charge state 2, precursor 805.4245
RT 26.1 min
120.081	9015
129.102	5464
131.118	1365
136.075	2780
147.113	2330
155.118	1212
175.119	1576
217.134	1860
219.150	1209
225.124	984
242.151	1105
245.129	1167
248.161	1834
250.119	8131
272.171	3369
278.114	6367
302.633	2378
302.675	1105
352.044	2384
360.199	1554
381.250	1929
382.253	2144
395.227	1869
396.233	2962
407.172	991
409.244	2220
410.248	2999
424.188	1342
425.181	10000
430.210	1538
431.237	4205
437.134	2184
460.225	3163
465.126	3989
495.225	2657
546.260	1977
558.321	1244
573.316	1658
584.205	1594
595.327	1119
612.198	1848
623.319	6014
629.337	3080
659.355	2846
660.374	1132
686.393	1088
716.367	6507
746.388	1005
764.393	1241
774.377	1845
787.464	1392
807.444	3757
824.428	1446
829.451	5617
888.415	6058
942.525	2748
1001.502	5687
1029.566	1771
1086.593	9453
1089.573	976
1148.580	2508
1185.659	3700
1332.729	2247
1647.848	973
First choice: NYFVGSLLSGGGSVPR
Assignment confidence: 99%
PTMs: none
Formula: C72H112N20O22
Calculated mass: 1608.8260 Da
Mass error: +5.2 ppm
Matched intensity: 42%
Bonds covered: 10 of 15
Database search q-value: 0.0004
Species: Brachypodium distachyon
Peak labels: 120.081 is imm. F; 136.075 is imm. Y; 175.119 is y1; 250.119 is a2; 272.171 is y2; 278.114 is b2; 407.172 is b3-H2O; 425.181 is b3; 629.337 is y7; 716.367 is y8; 829.451 is y9; 942.525 is y10; 1029.566 is y11; 1086.593 is y12; 1185.659 is y13; 1332.729 is y14

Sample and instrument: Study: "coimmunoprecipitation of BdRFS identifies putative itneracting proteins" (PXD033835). Sample species: Brachypodium distachyon. The study looks for proteins that interact with the Brachypodium distachyon Regulator of Stress and Flowering protein (BdRFS) in healthy leaf tissue. An N-terminally His-SUMO-tagged BdRFS, truncated by its first 45 residues to make it soluble, was used as bait for co-immunoprecipitation, and the eluted proteins were identified by LC-MS/MS. The sample: material: leaf; health: healthy; extract: co-immunoprecipitation eluate, in-gel trypsin digest. Digestion: trypsin. Mass spectrometer: Q Exactive HF. Fragmentation method: HCD.